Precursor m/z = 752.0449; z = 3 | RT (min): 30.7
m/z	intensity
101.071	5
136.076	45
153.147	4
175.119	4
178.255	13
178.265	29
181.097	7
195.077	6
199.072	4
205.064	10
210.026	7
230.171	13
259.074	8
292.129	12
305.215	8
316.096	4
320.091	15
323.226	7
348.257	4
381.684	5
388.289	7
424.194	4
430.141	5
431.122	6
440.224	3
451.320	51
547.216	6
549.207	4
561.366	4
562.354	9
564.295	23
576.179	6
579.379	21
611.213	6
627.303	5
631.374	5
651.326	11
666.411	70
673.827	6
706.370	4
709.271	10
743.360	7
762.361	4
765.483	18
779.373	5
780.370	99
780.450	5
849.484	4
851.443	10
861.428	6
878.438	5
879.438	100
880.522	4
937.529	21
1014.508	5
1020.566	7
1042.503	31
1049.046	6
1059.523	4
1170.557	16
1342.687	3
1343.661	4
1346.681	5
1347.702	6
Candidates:
- (tmtpro)-SGDSEVYQM(ox)GDVSQK(tmtpro)	very high
Mods: a TMTpro tag on the N-terminus, oxidation on M9 and a TMTpro tag on K15
Molecular formula: C82[13C]14H154N20[15N]4O35S
Calculated monoisotopic mass: 2253.1080 Da
Error: +2.1 ppm
Bonds covered: 11 of 14
Protein match: Single-stranded DNA-binding protein, mitochondrial (Ssbp1, Q9CYR0)
Location: 67-81
Taxon: Mus musculus
Neutral mass: 2253.113 Da
Residues whose order the peaks leave open: S1-D3, G10-D11
Identified fragments:
mz,ion
451.320,y1+
579.379,y2+
666.411,y3+
765.483,y4+
937.529,y6+
564.295,b3+
651.326,b4+
780.370,b5+
879.438,b6+
1042.503,b7+
1170.557,b8+
561.366,y2-H2O+
562.354,y2-NH3+
1020.566,y7-CH4SO+
762.361,b5-H2O+
861.428,b6-H2O+
851.443,a6+
1014.508,a7+
205.064,M(ox)G internal
292.129,YQ internal
320.091,M(ox)GD internal
101.071,immonium Q
136.076,immonium Y
305.215,whole tag

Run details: Species of origin: Mus musculus. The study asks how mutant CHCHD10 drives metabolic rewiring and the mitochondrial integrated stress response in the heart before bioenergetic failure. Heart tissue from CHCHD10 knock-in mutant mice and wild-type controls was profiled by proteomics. Recorded for this sample: material: heart. Proteins were subjected to digestion with trypsin. Measured on Orbitrap Fusion Lumos (HCD).